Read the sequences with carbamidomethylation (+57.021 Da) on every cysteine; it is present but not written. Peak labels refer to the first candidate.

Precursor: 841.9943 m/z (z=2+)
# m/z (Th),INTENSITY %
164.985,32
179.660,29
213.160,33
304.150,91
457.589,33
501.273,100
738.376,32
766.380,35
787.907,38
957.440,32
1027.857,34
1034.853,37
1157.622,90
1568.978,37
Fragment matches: b2 at 213.16, y4 at 501.27, y10 at 1157.62
Proposed peptide: LVSLIGSK[+42.0106]TQIPTQR 60%
Neutral mass: 1681.974 Da

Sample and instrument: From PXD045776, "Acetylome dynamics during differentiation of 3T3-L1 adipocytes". Taxon: Mus musculus. Cleaved with trypsin. Recorded on Q Exactive HF.